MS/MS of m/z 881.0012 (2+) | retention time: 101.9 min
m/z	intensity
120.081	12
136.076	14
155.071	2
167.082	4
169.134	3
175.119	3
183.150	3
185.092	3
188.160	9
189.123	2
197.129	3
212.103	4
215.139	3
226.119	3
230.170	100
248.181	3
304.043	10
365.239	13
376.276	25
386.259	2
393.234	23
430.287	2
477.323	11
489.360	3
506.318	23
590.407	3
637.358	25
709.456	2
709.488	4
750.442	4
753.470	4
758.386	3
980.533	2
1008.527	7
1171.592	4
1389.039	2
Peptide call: (tmt)-YLMIEEYLTK(tmt)
Estimated confidence: near certain
Theoretical neutral mass: 1759.9836 Da; Mass error: +2.4 ppm; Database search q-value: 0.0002; Protein match: BAG family molecular chaperone regulator 3 (Bag3, Q9JLV1); Residues: 456-465; Observed mass: 1759.988 Da; Order not fixed by the main ion series: none
Explained peaks:
136.08 immonium Y
197.13 internal LT-18
215.14 internal LT
230.17 whole tag
365.24 a1
376.28 y1
393.23 b1
477.32 y2
506.32 b2
590.41 y3
637.36 b3
750.44 b4
753.47 y4
980.53 a6
1008.53 b6
1171.59 b7

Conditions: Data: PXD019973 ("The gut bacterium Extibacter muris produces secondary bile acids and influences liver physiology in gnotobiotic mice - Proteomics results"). The sample comes from Mus musculus. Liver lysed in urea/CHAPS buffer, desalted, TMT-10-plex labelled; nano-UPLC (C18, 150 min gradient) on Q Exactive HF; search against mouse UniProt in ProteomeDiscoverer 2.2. Sample details: material: liver. For digestion, trypsin was used. Recorded on Q Exactive HF.